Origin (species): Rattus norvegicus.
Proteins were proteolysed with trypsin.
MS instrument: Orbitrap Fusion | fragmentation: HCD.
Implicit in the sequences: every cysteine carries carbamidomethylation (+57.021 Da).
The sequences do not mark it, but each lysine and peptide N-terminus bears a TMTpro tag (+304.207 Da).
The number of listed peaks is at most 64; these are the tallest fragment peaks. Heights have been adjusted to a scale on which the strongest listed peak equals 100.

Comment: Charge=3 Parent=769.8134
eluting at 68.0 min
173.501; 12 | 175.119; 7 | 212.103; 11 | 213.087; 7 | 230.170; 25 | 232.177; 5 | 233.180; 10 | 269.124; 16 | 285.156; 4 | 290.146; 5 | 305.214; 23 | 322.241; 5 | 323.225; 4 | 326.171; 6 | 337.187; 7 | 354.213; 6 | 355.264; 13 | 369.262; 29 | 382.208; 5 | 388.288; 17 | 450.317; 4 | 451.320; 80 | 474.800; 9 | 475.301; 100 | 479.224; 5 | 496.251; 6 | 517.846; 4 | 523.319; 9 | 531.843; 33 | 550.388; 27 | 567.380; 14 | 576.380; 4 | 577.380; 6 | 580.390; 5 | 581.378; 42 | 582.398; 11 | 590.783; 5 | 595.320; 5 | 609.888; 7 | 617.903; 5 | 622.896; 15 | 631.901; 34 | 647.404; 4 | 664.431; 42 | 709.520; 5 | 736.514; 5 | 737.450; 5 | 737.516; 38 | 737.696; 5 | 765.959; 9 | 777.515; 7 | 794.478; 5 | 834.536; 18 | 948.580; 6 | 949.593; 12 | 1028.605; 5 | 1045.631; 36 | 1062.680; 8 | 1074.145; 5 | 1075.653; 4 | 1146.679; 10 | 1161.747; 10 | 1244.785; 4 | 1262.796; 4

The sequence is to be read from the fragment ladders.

Given a precursor m/z of 769.8134 and a charge of 3+, the neutral mass equals 2306.418 Da.

y ladder as read from the C-terminus, with water plus a proton (19.018) as the base:
y1 451.320: +432.302 = K(+304.21)
y2 550.388: +99.068 = V
y3 664.431: +114.043 = N
y4 777.515: +113.084 = L/I
y5 834.536: +57.021 = G
y6 948.580: +114.044 = N
y7 1045.631: +97.051 = P
y8 1146.679: +101.048 = T
Taking the last y ion from MH+ leaves 1160.75 = unidentified residues

We read the b series from the N-terminus, starting from a proton (1.007):
b1 737.516: +736.509 = K(+304.21) with the terminal +304.21
b3 949.593: +212.077 = a gap consistent with D + P
b4 1062.680: +113.087 = L/I
b5 1161.747: +99.067 = V
b6 1262.796: +101.049 = T

Reading, N- to C-terminus: K<212.077>LVTPNGLNVK (unresolved stretches are given as masses). Leu and Ile weigh the same, so both are written L.

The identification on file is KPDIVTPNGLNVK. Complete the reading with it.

- PD: calculated 212.080, observed 212.077
The whole peptide comes to 2306.414 Da, against 2306.418 measured.

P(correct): 99%
Assignments:
* 475.301 = b3++
* 451.320 = y1
* 581.378 = b5++
* 664.431 = y3
* 737.516 = b1
* 1045.631 = y7
* 631.901 = b6++
* 531.843 = b4++
* 369.262 = b1++
* 550.388 = y2
* 305.214 = tag ion
* 834.536 = y5
* 269.124 = PNG internal
* 622.896 = b6-H2O++
* 949.593 = b3
* 212.103 = PN internal
* 1146.679 = y8
* 1161.747 = b5
* 523.319 = y7++
* 765.959 = b9++
* 1062.680 = b4
* 213.087 = PD internal
* 777.515 = y4
* 326.171 = PDI internal
* 496.251 = PNGLN internal
* 948.580 = y6
* 382.208 = PNGL internal
* 709.520 = a1
* 737.450 = b8++
* 595.320 = PNGLNV internal
* 1028.605 = y7-NH3
* 647.404 = y3-NH3
* 1244.785 = b6-H2O
* 285.156 = NGL internal
* 1262.796 = b6